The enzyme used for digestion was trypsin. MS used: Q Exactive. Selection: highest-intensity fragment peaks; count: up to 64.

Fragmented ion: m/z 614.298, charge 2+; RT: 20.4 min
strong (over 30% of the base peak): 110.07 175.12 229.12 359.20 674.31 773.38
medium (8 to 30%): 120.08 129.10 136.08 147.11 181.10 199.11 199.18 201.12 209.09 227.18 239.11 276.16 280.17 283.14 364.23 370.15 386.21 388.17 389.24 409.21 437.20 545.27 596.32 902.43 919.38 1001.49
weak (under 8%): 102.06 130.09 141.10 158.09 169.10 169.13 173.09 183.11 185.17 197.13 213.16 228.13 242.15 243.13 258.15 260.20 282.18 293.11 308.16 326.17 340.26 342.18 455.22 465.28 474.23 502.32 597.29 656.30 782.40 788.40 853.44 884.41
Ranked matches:
#1 EPVEVEADPSR (confidence 99%)
Molecular formula: C51H82N14O21; Calculated monoisotopic mass: 1226.5779 Da; Intensity explained: 51%; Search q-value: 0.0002; Measured neutral mass: 1226.581 Da; Stretches of unproven order: E1-P2, P9-S10
Peaks accounted for: 102.06 a1, 158.09 y1-NH3, 169.13 internal PV-CO, 175.12 y1, 197.13 internal PV, 199.11 a2, 201.12 internal VE-CO, 209.09 b2-H2O, 229.12 internal VE, 308.16 b3-H2O, 326.17 b3, 342.18 y3-NH3, 359.20 y3, 437.20 b4-H2O, 455.22 b4, 474.23 y4, 545.27 y5, 656.30 y6-H2O, 674.31 y6, 773.38 y7, 884.41 y8-H2O, 902.43 y8, 1001.49 y9